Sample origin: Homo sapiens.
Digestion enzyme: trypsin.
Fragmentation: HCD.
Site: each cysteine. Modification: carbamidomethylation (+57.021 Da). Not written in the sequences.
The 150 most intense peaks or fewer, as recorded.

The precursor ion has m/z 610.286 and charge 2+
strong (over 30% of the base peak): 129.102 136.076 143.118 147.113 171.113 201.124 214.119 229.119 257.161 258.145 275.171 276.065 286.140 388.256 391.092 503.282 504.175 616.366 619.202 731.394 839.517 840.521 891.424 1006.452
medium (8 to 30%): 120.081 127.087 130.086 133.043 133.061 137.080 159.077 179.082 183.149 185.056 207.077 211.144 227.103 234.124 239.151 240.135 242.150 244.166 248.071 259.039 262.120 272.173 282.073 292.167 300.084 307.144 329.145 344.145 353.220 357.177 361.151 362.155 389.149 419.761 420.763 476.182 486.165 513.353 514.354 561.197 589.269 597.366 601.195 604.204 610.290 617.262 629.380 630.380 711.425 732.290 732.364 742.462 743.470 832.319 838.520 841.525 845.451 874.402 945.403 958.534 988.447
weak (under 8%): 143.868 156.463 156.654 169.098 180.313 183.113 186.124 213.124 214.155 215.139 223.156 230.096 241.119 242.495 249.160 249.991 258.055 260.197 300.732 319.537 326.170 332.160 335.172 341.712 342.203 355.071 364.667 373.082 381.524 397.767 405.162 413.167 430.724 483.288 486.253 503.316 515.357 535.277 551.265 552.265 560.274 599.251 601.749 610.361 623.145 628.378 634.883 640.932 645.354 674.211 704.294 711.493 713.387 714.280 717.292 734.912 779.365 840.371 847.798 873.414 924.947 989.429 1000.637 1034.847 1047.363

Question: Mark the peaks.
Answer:
- y1, 147.113
- y2, 275.171
- y3, 388.256
- y4, 503.282
- y5, 616.366
- y6, 731.394
- y7, 891.424
- y8, 1006.452
- y9^2+, 560.274
- b2, 214.119
- b3, 329.145
- b5, 604.204
- b6, 717.292
- b7, 832.319
- b8, 945.403
- y1-18, 129.102
- y1-17, 130.086
- y2-18, 257.161
- y2-17, 258.145
- y4-17, 486.253
- y6-18, 713.387
- y7-18, 873.414
- y7-17, 874.402
- y8-18, 988.447
- y8-17, 989.429
- y9-18^2+, 551.265
- a2, 186.124
- int. IDI, 342.203
- int. DID, 344.145
- int. DIQ, 357.177
- int. LDC, 389.149
- int. DCD, 391.092
- int. LDCD, 504.175
- Imm-C(cam), 133.043

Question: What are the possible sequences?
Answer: (+43.01)-GLDCDIDIQK (confidence 0.99)

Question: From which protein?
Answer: Tyrosine-protein phosphatase non-receptor type 6 (PTPN6, P29350), residues 477 to 486.

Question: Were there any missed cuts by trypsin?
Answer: The peptide contains none.

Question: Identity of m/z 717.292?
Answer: What appears at m/z 717.292 is b6, namely the first 6 residues (GLDCDI), charge 1+.